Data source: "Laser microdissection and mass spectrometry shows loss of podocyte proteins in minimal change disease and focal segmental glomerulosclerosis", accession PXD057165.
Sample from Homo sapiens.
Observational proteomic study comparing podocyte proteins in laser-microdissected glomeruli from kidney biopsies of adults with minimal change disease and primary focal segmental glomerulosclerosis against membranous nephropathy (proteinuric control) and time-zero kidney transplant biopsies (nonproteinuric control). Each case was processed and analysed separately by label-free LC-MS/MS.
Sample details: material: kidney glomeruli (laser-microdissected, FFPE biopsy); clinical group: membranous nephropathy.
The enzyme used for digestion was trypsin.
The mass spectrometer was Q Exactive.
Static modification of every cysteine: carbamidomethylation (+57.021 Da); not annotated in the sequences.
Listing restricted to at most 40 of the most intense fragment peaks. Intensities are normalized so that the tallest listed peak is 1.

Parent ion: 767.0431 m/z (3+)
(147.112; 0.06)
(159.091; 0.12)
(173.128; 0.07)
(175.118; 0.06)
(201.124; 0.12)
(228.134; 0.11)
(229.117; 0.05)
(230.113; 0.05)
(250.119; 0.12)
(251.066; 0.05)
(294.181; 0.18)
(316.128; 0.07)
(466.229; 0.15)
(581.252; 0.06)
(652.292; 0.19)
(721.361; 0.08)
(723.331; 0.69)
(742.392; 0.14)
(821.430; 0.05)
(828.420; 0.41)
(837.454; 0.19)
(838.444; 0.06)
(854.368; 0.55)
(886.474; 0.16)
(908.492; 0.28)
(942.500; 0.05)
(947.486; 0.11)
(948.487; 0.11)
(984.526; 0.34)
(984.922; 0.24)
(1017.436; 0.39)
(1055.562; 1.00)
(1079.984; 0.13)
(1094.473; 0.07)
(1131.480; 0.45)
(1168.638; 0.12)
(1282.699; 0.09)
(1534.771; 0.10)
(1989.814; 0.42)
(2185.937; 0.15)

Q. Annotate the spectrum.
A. 147.112 y1, 228.134 LN internal, 294.181 y2, 466.229 y4, 581.252 y5, 652.292 y6, 723.331 y7, 742.392 b6, 838.444 b7-NH3, 854.368 y8, 984.526 b8, 1017.436 y9, 1055.562 b9, 1131.480 y10, 1168.638 b10, 1282.699 b11

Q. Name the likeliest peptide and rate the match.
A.
* FPNRLNLEAINYMAADGDFK - almost certain, 99%

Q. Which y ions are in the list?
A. y1, y2, y4, y5, y6, y7, y8, y9 and y10.

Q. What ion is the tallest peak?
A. mz=1055.562; ion=b9; description=the first 9 residues (FPNRLNLEA), charge 1+

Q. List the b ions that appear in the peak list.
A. b6, b8, b9, b10 and b11.